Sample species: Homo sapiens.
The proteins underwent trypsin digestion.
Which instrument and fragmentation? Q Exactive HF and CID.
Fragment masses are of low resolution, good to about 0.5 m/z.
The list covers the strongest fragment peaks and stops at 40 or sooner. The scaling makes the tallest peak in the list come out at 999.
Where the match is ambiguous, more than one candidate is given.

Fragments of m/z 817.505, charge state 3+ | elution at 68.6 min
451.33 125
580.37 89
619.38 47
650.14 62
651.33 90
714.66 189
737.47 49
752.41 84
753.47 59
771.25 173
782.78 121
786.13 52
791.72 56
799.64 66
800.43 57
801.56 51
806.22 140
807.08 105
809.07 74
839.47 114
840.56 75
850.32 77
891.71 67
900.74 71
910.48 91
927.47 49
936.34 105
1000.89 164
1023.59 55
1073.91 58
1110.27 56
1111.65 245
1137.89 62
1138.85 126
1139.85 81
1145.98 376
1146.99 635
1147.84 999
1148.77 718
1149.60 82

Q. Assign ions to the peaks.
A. y1+ +K[TMTpro] = 451.33, y2+ +E = 580.37, y3+ +A = 651.33, y4+ +T = 752.41, y5+ +S = 839.47, y6+ +A = 910.48, y7+ +L = 1023.59, b1+ +[TMTpro]-K[TMTpro] = 737.47, b3++ +K[TMTpro]E = 650.14, b4++ +E = 714.66, b5++ +L = 771.25, b8++ +AST = 900.74, b9++ +A = 936.34, b10++ +E = 1000.89, b8-H2O++ = 891.71, y5+ iso1 = 840.56

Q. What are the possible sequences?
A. [TMTpro]-K[TMTpro]K[TMTpro]EELASTAEK[TMTpro], probability 99%

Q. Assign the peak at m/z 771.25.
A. m/z 771.25, ion b5++, the first 5 residues (KKEEL), charge 2+.

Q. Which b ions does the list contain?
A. b1, b3, b4, b5, b8, b9 and b10.

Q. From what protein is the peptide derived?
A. DnaJ homolog subfamily C member 12 (DNAJC12, Q9UKB3), residues 136 to 146.